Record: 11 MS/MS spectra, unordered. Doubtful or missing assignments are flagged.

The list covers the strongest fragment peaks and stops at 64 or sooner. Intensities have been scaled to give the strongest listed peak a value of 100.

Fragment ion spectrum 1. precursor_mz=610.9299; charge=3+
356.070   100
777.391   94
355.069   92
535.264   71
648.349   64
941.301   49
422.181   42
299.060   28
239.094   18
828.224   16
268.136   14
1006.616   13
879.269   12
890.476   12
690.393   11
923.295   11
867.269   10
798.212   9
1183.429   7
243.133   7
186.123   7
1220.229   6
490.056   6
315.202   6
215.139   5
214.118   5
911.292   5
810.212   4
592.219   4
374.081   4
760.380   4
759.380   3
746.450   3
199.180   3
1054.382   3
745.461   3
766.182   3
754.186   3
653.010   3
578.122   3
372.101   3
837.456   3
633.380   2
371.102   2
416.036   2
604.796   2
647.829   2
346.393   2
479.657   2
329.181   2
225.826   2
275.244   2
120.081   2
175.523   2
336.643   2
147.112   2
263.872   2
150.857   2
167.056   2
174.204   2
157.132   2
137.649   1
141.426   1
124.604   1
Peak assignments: {"y3": 422.181, "y4": 535.264, "y4(2+)": 268.136, "y5": 648.349, "y6": 777.391, "y7": 890.476, "b4": 329.181, "b8": 828.224, "b9": 941.301, "b10": 1054.382, "b11": 1183.429, "y6-H2O": 759.380, "b8-H2O": 810.212, "b9-H2O": 923.295, "IE-CO internal": 215.139, "IE internal": 243.133}
Top candidate: GLGTDEDSLIEIIC(cam)SR, carrying an iron(III) ion in place of three protons (+52.911 Da) at an undetermined site - 0.40 or other - 0.60

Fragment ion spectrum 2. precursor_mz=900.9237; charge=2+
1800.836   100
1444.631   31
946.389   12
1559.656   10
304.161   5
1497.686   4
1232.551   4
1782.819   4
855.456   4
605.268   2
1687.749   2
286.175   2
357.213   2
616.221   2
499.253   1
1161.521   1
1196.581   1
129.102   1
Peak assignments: no ion series assigned
Top candidate: no confident match

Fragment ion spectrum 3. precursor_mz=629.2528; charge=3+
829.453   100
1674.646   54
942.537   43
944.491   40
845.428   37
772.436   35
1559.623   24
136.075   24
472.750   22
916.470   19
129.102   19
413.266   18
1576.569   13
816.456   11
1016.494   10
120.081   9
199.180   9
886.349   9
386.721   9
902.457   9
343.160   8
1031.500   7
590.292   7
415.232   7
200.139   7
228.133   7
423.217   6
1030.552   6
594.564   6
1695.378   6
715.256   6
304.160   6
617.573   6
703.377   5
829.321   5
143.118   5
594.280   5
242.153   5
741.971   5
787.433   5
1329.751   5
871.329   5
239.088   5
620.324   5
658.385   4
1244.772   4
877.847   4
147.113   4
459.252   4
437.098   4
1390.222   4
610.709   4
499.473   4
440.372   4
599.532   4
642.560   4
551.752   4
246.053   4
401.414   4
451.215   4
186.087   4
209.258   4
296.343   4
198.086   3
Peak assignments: no ion series assigned
Top candidate: not identified

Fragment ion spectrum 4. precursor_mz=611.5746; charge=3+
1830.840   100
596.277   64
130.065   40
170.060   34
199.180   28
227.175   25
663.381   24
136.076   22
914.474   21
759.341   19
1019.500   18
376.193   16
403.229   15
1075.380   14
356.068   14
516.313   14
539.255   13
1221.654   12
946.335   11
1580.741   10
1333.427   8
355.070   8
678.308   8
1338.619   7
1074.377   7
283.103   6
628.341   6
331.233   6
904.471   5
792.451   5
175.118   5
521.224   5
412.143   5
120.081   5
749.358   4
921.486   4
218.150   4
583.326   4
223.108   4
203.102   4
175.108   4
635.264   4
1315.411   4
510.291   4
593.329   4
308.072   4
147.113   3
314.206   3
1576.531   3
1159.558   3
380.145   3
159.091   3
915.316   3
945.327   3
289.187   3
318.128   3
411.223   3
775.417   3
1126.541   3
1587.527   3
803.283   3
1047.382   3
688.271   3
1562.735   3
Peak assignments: {"y1": 175.118, "y3": 376.193, "y4": 539.255, "y5": 596.277, "y6": 759.341, "y10": 1333.427, "b2": 227.175, "b3": 314.206, "b7": 945.327, "b8": 1074.377, "y10-H2O": 1315.411, "a2": 199.180, "Y immonium": 136.076, "W immonium": 159.091}
Top candidate: LISWYDNEYGYSNR and an iron(III) ion in place of three protons (+52.911 Da), position not fixed by the fragments - 0.90

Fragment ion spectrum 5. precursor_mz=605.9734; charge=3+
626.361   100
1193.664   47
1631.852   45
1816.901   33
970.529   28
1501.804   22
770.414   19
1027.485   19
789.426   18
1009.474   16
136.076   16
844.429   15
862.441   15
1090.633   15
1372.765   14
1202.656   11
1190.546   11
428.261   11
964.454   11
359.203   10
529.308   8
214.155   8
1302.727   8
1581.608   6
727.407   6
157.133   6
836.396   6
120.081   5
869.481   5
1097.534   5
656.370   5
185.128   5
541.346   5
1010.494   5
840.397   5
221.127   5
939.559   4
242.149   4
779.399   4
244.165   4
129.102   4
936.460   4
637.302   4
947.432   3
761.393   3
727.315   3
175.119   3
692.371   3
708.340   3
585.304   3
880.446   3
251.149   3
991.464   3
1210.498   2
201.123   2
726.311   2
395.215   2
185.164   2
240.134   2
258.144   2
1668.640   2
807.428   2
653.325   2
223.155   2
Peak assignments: {"y1": 175.119, "y3": 359.203, "y5": 529.308, "y6": 626.361, "y7": 789.426, "y7(2+)": 395.215, "y8": 936.460, "b2": 251.149, "b7": 692.371, "b8": 779.399, "b9": 880.446, "b10": 1027.485, "b11": 1190.546, "b8-H2O": 761.393, "b9-H2O": 862.441, "b10-H2O": 1009.474, "a2": 223.155, "Y immonium": 136.076}
Top candidate: HIVLS(fo)GGSTM(ox)YPGLPSR - 0.80 or other - 0.20

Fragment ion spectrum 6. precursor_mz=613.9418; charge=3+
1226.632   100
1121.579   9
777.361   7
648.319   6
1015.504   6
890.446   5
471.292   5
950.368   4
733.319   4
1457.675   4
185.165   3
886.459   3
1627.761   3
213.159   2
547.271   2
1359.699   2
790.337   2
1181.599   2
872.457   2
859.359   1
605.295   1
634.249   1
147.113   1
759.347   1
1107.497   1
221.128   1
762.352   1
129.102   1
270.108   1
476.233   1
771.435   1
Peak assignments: {"y1": 147.113, "y4": 476.233, "y5": 547.271, "y6": 648.319, "y7": 777.361, "y8": 890.446, "y10": 1107.497, "b5": 634.249, "b6": 733.319, "b7": 790.337, "b8": 950.368, "y1-H2O": 129.102, "y7-H2O": 759.347}
Top candidate: (cam)-KM(ox)EDGVGC(cam)LETAEEAK - 0.45 or KM(ox)ED(cam)GVGC(cam)LETAEEAK - 0.15 or K(cam)M(ox)EDGVGC(cam)LETAEEAK - 0.10 or other - 0.30

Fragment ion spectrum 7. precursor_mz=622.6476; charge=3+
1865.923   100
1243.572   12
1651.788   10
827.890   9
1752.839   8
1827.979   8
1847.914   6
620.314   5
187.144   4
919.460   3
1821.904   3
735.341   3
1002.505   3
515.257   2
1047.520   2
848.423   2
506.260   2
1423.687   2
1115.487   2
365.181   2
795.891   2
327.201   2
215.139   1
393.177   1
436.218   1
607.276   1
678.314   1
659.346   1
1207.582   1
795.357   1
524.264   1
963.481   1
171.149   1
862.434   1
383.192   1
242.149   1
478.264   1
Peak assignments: {"y6": 659.346, "y13": 1423.687, "y15": 1651.788, "y16": 1752.839, "b2": 215.139, "b11": 1207.582, "a2": 187.144, "parent": 1865.923}
Top candidate: ITDIIGKEEGLGAENLR, carrying a calcium ion in place of two protons (+37.947 Da) at an undetermined site - 0.40 or other - 0.60

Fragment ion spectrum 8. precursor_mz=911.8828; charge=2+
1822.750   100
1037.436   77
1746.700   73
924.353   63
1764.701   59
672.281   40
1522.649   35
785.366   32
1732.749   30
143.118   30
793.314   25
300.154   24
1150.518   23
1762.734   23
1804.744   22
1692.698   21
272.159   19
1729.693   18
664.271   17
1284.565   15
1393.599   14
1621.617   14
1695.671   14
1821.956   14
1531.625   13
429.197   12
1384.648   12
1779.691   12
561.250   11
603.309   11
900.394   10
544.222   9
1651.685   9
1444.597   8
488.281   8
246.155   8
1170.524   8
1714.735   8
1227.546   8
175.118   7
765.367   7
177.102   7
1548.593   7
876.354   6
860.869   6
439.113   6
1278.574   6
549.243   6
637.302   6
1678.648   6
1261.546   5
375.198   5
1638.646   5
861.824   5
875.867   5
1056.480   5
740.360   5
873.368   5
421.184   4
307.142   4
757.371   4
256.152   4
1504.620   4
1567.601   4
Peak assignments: {"y1": 175.118, "y2": 246.155, "y3": 375.198, "y4": 488.281, "y5": 603.309, "y6": 740.360, "y7": 900.394, "y11": 1384.648, "b3": 439.113, "y12-H2O": 1548.593, "parent": 1822.750}
Top candidate: KQELEEIC(cam)HDLEAR and an iron(III) ion in place of three protons (+52.911 Da), position not fixed by the fragments - 0.40 or other - 0.60

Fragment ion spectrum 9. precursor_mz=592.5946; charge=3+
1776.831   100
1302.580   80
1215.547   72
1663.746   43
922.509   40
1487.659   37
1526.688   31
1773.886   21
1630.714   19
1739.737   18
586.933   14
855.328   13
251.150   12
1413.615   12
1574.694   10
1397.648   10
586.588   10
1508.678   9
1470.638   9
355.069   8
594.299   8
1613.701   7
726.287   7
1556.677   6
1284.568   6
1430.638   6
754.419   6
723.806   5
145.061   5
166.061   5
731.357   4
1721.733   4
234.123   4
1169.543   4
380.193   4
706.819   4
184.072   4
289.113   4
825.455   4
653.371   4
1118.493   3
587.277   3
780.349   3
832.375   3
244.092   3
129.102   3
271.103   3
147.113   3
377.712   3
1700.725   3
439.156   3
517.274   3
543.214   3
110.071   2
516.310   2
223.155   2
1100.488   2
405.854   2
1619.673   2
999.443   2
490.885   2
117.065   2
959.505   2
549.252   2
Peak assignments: {"y6": 594.299, "y7": 731.357, "y11": 1118.493, "y12": 1215.547, "y13": 1302.580, "y14": 1430.638, "y15": 1487.659, "y16": 1574.694, "b2": 145.061, "b4": 289.113, "y11-H2O": 1100.488, "y13-H2O": 1284.568, "y14-NH3": 1413.615, "y14-H2O(2+)": 706.819, "y15-NH3": 1470.638, "y16-H2O": 1556.677, "y17-H2O": 1613.701, "y18-H2O": 1700.725, "b3-H2O": 184.072, "b4-H2O": 271.103, "b7-H2O": 543.214, "a2": 117.065, "parent-H2O(3+)": 586.588, "H immonium": 110.071}
Top candidate: GSGSGQSPS(fo)SGQHGTGFGR - 0.45 or GSGSGQSPSS(fo)GQHGTGFGR - 0.40 or other - 0.15
Taxon: Homo sapiens

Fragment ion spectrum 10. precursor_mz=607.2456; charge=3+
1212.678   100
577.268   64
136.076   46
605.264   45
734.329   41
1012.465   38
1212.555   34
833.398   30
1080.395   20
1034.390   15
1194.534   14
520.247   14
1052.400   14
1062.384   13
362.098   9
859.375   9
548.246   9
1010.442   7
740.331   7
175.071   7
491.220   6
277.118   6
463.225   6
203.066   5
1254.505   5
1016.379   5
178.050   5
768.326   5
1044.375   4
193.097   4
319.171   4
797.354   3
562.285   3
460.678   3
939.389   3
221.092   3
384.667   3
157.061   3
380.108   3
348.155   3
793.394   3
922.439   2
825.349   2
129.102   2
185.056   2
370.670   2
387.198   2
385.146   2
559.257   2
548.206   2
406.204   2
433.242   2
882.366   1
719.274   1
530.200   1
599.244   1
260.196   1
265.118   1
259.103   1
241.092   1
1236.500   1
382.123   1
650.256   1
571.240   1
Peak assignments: no ion series assigned
Top candidate: no confident match

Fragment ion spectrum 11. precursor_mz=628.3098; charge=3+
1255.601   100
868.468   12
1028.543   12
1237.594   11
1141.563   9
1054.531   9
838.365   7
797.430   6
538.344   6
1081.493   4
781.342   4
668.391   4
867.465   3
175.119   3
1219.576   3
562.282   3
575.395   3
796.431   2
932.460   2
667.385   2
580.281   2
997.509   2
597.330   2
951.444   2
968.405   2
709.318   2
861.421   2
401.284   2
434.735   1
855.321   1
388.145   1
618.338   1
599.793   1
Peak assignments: {"y5": 618.338, "y7": 861.421, "y8": 932.460, "b5": 580.281, "b6": 709.318, "b7": 838.365, "b8": 951.444}
Top candidate: (cam)-HSQAVEELADQLEQTK - 0.20 or H(cam)SQAVEELADQLEQTK - 0.15 or other - 0.65

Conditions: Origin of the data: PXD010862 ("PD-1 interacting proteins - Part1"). The specimen is from Mus musculus. Proteolysis was carried out with trypsin. The data come from Orbitrap Fusion Lumos. Fragment peaks have been charge-reduced to 1+ wherever their charge could be determined.